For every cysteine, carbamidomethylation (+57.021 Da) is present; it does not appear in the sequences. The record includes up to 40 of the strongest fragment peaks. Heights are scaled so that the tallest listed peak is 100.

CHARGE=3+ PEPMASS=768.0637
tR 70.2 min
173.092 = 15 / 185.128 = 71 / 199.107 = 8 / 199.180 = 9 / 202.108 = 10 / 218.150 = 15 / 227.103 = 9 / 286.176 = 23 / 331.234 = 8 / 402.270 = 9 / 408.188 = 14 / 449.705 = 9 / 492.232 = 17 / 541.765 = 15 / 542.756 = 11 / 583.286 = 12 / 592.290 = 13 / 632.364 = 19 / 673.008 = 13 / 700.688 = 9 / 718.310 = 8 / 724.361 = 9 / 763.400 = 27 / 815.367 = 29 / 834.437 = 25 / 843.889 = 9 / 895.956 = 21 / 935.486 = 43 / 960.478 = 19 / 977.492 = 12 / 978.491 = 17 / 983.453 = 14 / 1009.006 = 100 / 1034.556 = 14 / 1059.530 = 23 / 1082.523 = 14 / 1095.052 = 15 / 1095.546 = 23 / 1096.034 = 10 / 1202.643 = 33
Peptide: IATPEGYRPDPAVTAMTEALAK (firm)
Theoretical neutral mass: 2301.1675 Da; Share of listed intensity explained: 73%; Bond coverage: 14 of 21; Protein match: ornithine carbamoyltransferase (OTC, D8LLH5); Protein positions: 193-214; Species: Ectocarpus siliculosus; Observed mass: 2301.169 Da
Peak assignments:
173.092 → internal AT
185.128 → b2
199.107 → internal TP
218.150 → y2
227.103 → internal PE
286.176 → b3
331.234 → y3
402.270 → y4
541.765 → b10-H2O^2+
632.364 → y6
673.008 → y19^3+
763.400 → y7
834.437 → y8
895.956 → y17^2+
935.486 → y9
960.478 → y18^2+
1009.006 → y19^2+
1034.556 → y10
1059.530 → y20^2+
1082.523 → b10-H2O
1095.052 → y21^2+
1095.546 → y21^2+ iso1
1202.643 → y12

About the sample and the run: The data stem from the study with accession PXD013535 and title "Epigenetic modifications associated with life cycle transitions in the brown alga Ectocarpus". Species sampled: Ectocarpus siliculosus. Recorded for this sample: strain: Ec32; material: histones from isolated nuclei; extract: acid-extracted histones, SDS-PAGE gel band, protease digest. For digestion, trypsin was used. Fragmentation: HCD; instrument: Q Exactive HF-X.